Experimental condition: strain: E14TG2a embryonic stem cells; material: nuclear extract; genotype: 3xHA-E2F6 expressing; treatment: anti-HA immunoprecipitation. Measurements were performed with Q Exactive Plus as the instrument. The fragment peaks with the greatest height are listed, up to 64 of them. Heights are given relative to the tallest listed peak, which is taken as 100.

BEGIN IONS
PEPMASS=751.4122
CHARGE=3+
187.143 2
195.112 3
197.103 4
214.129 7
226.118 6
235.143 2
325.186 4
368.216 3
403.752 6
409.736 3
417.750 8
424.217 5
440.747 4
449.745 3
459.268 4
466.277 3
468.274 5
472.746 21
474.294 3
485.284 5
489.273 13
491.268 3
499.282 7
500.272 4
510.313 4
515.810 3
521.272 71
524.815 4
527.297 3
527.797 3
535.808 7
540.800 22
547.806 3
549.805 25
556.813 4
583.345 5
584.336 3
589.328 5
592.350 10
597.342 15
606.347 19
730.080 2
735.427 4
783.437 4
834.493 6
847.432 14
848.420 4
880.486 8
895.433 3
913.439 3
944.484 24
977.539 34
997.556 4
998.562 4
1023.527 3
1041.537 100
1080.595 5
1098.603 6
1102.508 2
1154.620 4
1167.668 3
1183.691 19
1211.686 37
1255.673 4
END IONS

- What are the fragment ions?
  y7: 847.432
y7++: 424.217
y8: 944.484
y8++: 472.746
y9: 1041.537
y9++: 521.272
y10: 1154.620
y11: 1255.673
b2: 214.129
b5: 510.313
b7: 735.427
b7++: 368.216
b8: 834.493
b8++: 417.750
b9: 997.556
b9++: 499.282
b10: 1098.603
b10++: 549.805
b11: 1211.686
b11++: 606.347
b16++: 880.486
y7-CH4SO: 783.437
y8-CH4SO++: 440.747
y9-CH4SO: 977.539
y9-H2O: 1023.527
y9-CH4SO++: 489.273
b2-NH3: 197.103
b10-H2O: 1080.595
b10-H2O++: 540.800
b11-H2O++: 597.342
a11: 1183.691
parent-CH4SO+++: 730.080
int(PP): 195.112
int(PQ): 226.118
int(PQV): 325.186
b9 isotope: 998.562

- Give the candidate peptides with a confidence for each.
  GRPKAPQVYTIPPPKEQM(+15.99)AK
P(correct): 99%

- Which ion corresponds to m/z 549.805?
  m/z 549.805 is due to b10++, that is, the first 10 residues (GRPKAPQVYT), charge 2+.

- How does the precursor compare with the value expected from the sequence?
  Error 0.0 ppm vs. calculated m/z 751.4122.

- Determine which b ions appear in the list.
  b2, b5, b7, b8, b9, b10, b11 and b16.

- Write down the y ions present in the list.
  y7, y8, y9, y10 and y11.